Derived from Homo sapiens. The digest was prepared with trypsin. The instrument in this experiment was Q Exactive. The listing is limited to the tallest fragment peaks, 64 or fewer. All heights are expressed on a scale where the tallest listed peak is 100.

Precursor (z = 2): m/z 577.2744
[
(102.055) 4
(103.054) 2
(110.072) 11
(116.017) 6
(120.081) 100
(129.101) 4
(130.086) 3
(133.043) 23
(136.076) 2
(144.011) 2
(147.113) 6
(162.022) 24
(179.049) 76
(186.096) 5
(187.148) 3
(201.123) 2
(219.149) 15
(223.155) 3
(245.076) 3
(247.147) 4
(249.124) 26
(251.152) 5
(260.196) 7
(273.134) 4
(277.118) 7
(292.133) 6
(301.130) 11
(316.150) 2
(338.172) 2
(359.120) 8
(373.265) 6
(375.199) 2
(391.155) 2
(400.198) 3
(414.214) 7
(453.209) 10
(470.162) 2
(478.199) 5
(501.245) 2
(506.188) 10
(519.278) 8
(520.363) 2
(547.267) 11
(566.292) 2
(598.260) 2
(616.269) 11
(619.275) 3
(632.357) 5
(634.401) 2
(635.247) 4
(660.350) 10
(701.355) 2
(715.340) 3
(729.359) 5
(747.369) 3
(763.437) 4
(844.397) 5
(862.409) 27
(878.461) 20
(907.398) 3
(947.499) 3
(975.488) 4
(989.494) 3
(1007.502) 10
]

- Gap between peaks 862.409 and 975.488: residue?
  gap=113.079; residue=leucine or isoleucine (L/I); residue mass=113.084

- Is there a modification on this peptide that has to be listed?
  Affirmative: carbamidomethylation on C9.

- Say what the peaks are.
  179.049 [y1]; 292.133 [y2]; 907.398 [y7]; 247.147 [b2]; 547.267 [b4]; 660.350 [b5]; 862.409 [b7]; 975.488 [b8]; 844.397 [b7-H2O]; 219.149 [a2]; 632.357 [a5]; 947.499 [a8]; 201.123 [LS internal]; 223.155 [HL-CO internal]; 251.152 [HL internal]; 273.134 [YH-CO internal]; 301.130 [YH internal]; 316.150 [LSD internal]; 400.198 [VYH internal]; 414.214 [YHL internal]; 453.209 [HLSD internal]; 501.245 [YHLS internal]; 110.072 [immonium H]; 120.081 [immonium F]; 133.043 [immonium C(cam)]; 136.076 [immonium Y]

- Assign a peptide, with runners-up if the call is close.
  FVYHLSDLC[Carbamidomethyl] (fairly confident)

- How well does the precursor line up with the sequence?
  Calc. m/z 577.2710, error +5.9 ppm.

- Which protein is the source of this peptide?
  Immunoglobulin J chain (JCHAIN, P01591), residues 83 to 91.